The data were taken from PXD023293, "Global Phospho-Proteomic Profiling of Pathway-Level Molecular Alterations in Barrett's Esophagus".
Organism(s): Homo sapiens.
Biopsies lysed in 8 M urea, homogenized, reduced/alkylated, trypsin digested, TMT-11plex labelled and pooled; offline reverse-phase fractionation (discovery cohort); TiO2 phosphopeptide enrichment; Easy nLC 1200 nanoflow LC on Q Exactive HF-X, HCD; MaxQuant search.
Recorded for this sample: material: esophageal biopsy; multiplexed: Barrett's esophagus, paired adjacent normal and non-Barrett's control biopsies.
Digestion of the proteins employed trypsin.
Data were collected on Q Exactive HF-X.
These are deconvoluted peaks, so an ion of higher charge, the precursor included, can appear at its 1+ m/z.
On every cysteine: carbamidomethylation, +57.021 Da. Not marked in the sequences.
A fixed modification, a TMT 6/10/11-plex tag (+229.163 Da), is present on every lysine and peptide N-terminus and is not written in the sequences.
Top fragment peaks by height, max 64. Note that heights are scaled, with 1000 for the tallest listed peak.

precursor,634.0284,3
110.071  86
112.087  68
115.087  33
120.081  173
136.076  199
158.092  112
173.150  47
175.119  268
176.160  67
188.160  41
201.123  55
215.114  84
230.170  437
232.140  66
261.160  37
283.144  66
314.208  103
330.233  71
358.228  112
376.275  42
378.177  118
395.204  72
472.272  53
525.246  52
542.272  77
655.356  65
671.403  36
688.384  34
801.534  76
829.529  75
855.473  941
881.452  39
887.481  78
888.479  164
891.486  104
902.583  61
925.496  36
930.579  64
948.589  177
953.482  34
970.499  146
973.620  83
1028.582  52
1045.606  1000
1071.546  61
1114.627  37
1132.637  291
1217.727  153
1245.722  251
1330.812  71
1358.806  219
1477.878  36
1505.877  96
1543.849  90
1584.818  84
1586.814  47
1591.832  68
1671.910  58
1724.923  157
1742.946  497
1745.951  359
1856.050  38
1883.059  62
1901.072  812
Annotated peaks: {"175.119": "y1", "232.140": "y2", "395.204": "y3", "542.272": "y4", "655.356": "y5", "855.473": "y7", "970.499": "y8", "1071.546": "y9", "358.228": "b1", "472.272": "b2", "829.529": "b3", "930.579": "b4", "1045.606": "b5", "1132.637": "b6", "1245.722": "b7", "1358.806": "b8", "1505.877": "b9", "158.092": "y1-NH3", "215.114": "y2-NH3", "378.177": "y3-NH3", "525.246": "y4-NH3", "1028.582": "b5-NH3", "1114.627": "b6-H2O", "330.233": "a1", "801.534": "a3", "902.583": "a4", "1217.727": "a7", "1330.812": "a8", "1477.878": "a9", "201.123": "SI internal", "261.160": "LF internal", "314.208": "SIL internal", "688.384": "NKTN(deam) internal", "112.087": "Imm-R-NH3", "120.081": "Imm-F", "136.076": "Imm-Y", "230.170": "tag ion"}
Candidate sequences:
#1 QNKTN(deam)SILFYGR (secure)
PTMs: deamidation on N5 | Elemental formula: C80[13C]8H140N20[15N]2O24 | Bond coverage: 11 of 11 | Measured neutral mass: 1899.063 Da | Stretches of unproven order: none